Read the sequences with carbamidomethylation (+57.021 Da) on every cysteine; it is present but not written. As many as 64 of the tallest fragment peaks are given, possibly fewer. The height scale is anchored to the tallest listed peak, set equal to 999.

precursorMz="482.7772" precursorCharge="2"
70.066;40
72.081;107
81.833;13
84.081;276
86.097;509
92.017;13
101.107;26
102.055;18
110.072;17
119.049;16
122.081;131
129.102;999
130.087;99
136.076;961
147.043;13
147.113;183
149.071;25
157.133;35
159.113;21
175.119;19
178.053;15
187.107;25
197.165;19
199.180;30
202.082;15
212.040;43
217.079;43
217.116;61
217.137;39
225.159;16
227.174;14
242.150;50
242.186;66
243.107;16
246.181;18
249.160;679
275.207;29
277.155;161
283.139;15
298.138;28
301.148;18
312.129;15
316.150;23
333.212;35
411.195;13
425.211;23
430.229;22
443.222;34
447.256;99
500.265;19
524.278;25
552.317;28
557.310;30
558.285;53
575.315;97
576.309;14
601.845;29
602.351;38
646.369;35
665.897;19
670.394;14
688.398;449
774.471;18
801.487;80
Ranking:
* YLLQNSVK (confidence 99%)
Modifications: none
Monoisotopic mass: 963.5389 Da
Precursor error: +0.9 ppm
Matched intensity: 84%
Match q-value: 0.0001
From protein: Heterogeneous nuclear ribonucleoprotein K (HNRNPK, P61978)
Position in protein: 449-456
Measured neutral mass: 963.540 Da
Order taken from the database: none
Explained peaks: 72.08 is Imm-V | 84.08 is Imm-K-NH3 | 86.10 is Imm-L/I | 101.11 is Imm-K | 129.10 is y1-H2O | 130.09 is y1-NH3 | 136.08 is Imm-Y | 147.11 is y1 | 159.11 is int(SV-CO) | 187.11 is int(SV) | 199.18 is int(LL-CO) | 202.08 is int(NS) | 227.17 is int(LL) | 242.15 is int(LQ) | 243.11 is int(QN) | 246.18 is y2 | 249.16 is a2 | 277.16 is b2 | 283.14 is int(NSV-H2O) | 301.15 is int(NSV) | 333.21 is y3 | 430.23 is y4-NH3 | 443.22 is int(LQNS) | 447.26 is y4 | 557.31 is y5-H2O | 558.29 is y5-NH3 | 575.32 is y5 | 670.39 is y6-H2O | 688.40 is y6 | 801.49 is y7

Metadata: The specimen is from Homo sapiens. Peptides were generated by digestion with trypsin.